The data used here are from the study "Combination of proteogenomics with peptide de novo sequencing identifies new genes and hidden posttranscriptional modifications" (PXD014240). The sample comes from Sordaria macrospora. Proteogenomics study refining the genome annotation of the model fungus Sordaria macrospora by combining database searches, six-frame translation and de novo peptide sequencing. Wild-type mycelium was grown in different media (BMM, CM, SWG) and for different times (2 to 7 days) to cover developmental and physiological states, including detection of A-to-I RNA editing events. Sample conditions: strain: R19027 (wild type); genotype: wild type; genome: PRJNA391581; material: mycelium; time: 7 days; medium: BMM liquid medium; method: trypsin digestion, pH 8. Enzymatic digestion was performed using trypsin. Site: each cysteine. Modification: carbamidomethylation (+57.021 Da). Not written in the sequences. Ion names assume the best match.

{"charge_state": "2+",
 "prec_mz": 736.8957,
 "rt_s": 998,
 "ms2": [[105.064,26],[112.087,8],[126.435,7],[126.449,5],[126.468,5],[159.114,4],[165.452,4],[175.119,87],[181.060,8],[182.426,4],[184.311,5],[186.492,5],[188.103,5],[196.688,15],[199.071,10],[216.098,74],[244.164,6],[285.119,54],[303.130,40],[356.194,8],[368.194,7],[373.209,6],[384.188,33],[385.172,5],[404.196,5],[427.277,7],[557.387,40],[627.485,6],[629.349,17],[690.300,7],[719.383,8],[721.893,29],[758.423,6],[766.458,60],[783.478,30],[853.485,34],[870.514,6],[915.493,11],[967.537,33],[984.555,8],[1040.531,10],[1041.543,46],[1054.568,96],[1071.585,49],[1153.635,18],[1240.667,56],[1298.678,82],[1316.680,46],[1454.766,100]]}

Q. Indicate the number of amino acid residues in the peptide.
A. Number of residues: 13.

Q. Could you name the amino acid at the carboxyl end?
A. Residue: arginine (R).

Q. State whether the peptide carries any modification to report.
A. No, nothing to report.

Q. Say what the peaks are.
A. 175.12 y1, 557.39 y4, 783.48 y6, 870.51 y7, 984.56 y8, 1071.59 y9, 629.35 y11++, 216.10 b2, 303.13 b3, 690.30 b7, 1298.68 b12, 427.28 y3-NH3, 766.46 y6-NH3, 853.49 y7-NH3, 967.54 y8-NH3, 1054.57 y9-NH3, 1153.64 y10-NH3, 1240.67 y11-NH3, 199.07 b2-NH3, 285.12 b3-H2O, 384.19 b4-H2O, 385.17 b4-NH3, 188.10 a2, 112.09 R-NH3 immonium

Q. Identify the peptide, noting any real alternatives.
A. SQSVSNSPEIIRR
Confidence: 99%
Next best: none found

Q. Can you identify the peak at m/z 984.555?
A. You are looking at y8 at m/z 984.555, which corresponds to the last 8 residues (NSPEIIRR), charge 1+.

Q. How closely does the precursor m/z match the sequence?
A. Calculated m/z: 736.8944; error: +1.7 ppm.

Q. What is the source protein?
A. Acetyl-CoA hydrolase (SMACR_09176, A0A8S8ZFY2), residues 354 to 366.